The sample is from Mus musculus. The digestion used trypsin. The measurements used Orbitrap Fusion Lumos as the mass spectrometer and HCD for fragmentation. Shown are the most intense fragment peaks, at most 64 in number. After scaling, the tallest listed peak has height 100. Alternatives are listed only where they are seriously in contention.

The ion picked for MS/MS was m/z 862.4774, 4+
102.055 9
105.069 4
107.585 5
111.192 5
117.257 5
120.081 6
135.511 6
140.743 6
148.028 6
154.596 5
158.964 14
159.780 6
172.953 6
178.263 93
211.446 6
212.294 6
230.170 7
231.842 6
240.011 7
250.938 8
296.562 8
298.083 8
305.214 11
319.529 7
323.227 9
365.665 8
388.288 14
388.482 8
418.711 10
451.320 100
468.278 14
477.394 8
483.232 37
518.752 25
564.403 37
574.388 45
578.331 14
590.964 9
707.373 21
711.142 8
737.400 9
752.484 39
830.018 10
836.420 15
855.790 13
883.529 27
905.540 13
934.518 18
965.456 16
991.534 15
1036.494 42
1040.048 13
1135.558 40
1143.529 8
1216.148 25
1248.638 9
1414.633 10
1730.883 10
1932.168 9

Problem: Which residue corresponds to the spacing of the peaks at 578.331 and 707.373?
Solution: Gap of 129.042 observed, consistent with residue mass 129.043 for glutamate (E).

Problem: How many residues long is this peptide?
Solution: 22 residues.

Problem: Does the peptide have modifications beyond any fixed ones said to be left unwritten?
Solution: Yes, the peptide bears a TMTpro tag on the N-terminus, carbamidomethylation on C2, a TMTpro tag on K11 and a TMTpro tag on K22.

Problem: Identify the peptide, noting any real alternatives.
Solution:
  (+304.21)-LC(+57.02)EEEAVIADK(+304.21)NNIENLMSTLK(+304.21)	very strong, 99%

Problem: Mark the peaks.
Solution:
| m/z | ion |
|---|---|
| 451.320 | y1+ |
| 1036.494 | b6+ |
| 1135.558 | b7+ |
| 752.484 | y4+ |
| 564.403 | y2+ |
| 883.529 | y5+ |
| 707.373 | b3+ |
| 965.456 | b5+ |
| 836.420 | b4+ |
| 578.331 | b2+ |
| 305.214 | cleaved tag |
| 1248.638 | b8+ |
| 102.055 | imm(E) |

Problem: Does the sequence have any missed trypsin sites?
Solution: Yes: after K11 (1 in all).